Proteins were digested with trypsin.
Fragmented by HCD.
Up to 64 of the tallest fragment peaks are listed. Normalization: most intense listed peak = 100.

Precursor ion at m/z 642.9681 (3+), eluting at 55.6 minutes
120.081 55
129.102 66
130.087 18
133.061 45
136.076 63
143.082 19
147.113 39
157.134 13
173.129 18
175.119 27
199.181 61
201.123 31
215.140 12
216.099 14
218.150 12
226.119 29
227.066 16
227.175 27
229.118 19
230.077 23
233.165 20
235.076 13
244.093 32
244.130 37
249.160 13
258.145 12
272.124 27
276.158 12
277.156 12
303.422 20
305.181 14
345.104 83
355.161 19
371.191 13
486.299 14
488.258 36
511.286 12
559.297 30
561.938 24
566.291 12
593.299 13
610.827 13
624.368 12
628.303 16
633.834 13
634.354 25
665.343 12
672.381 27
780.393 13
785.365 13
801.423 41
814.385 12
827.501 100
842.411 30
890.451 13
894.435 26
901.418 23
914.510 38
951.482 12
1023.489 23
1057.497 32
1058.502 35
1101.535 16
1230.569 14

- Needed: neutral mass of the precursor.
  In daltons, 1925.882, from (m/z − 1.00728) × 3.

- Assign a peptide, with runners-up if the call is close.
  DQPQEVESLSWHADGTK
Estimated probability: 0.99

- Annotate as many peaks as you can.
  129.102 is y(1)-H2O+; 130.087 is y(1)-NH3+; 147.113 is y(1)+; 216.099 is a(2)+; 227.066 is b(2)-NH3+; 244.093 is b(2)+; 305.181 is y(3)+; 561.938 is y(15)+++; 628.303 is y(6)+; 785.365 is y(14)-NH3++; 814.385 is y(7)+; 842.411 is y(15)++; 901.418 is y(8)+; 1101.535 is y(10)+; 1230.569 is y(11)+